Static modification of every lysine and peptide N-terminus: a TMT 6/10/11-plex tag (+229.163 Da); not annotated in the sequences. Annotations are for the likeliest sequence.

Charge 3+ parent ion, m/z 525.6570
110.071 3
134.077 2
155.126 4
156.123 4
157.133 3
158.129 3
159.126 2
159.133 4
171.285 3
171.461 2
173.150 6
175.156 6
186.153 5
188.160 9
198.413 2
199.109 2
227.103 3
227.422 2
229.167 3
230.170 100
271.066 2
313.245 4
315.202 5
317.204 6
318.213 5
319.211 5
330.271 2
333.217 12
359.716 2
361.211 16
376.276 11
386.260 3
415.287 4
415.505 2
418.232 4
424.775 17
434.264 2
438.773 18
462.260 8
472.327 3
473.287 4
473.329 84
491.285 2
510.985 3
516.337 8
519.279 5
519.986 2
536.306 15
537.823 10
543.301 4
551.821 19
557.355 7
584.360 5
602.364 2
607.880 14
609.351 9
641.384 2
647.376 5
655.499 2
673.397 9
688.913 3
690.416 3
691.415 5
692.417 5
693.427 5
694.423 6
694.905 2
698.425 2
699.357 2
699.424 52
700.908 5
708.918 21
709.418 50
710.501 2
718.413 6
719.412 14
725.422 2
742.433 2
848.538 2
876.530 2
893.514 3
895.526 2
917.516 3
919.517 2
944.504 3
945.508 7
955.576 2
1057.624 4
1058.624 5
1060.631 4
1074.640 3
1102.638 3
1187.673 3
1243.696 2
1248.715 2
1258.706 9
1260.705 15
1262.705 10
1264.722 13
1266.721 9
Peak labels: 376.276 -> y1 +K | 473.329 -> y2 +P | 699.424 -> y4 +PE | 557.355 -> y6 2+ +GK | 607.880 -> y7 2+ +T | 361.211 -> b1 +M | 462.260 -> b2 +T | 519.279 -> b3 +G | 438.773 -> b4 2+ +K | 1102.638 -> b6 +PE | 551.821 -> b6 2+ | 584.360 -> y3-H2O | 955.576 -> b5-H2O | 333.217 -> a1 | 434.264 -> a2 | 491.285 -> a3 | 1074.640 -> a6 | 519.986 -> precursor-NH3 3+ | 516.337 -> int TGK | 641.384 -> int GKPE | 230.170 -> whole tag
Interpretation: MTGKPEPK
Estimated probability: 0.99
Modifications: only the fixed ones | Elemental formula: C62[13C]12H126N13[15N]3O18S | Calculated mass: 1573.9470 Da | Mass error: +1.4 ppm | Intensity explained: 47% | Bond coverage: 6 of 7 | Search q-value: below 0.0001 | Source protein: 5'-nucleotidase domain-containing protein 1 (NT5DC1, Q5TFE4) | Location: 300-307 | Organism: Homo sapiens | Precursor neutral mass: 1573.949 Da

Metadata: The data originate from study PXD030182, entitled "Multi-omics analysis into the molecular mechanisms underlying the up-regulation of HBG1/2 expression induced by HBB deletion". Sample species: Homo sapiens. Sample conditions: strain: HUDEP2; material: cells; mixed conditions: wild type and HBB knockout. Protein digestion was performed with trypsin. The peptide ions were fragmented by HCD; the mass spectrometer was LTQ Orbitrap.